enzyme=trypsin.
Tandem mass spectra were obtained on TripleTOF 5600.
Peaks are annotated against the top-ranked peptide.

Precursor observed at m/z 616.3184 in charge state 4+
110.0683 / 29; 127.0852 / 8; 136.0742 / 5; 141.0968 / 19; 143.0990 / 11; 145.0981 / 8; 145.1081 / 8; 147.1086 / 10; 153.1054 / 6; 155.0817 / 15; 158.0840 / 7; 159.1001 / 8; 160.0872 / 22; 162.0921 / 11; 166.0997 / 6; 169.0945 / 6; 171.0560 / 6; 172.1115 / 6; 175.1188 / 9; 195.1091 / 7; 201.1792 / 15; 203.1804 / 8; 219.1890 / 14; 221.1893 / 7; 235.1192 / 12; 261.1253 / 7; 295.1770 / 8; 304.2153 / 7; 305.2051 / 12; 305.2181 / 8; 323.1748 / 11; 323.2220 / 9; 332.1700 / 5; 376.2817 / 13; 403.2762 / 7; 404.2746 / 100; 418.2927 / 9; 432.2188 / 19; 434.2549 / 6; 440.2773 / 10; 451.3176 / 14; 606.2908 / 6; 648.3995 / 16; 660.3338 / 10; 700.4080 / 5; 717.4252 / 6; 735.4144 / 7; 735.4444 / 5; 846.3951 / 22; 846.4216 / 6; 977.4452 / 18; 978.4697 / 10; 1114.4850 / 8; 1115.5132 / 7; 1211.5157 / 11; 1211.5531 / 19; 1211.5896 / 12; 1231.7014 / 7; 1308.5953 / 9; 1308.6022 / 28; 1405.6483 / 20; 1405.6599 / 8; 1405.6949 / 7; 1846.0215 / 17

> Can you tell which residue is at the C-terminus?
R = arginine.

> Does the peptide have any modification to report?
Yes, the peptide has an iTRAQ 8-plex tag on the N-terminus.

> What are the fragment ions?
y1+ +R (175.12), y3+ +QE (432.22), y5+ +LD (660.33), y7+ +GE (846.40), y8+ +M (977.45), y9+ +H (1114.49), y10+ +P (1211.55), y11+ +P (1308.60), y12+ +P (1405.65), b1+ +[iTRAQ8plex]-V (404.27), b3+ +PF (648.40), b4+ +S (735.44), b4-H2O+ (717.43), a1+ (376.28), internal PPH (332.17)

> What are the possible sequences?
[iTRAQ8plex]-VPFSPGPAPPPHMGELDQER [confident]

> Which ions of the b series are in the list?
b1, b3 and b4.

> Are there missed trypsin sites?
Missed cleavages: none.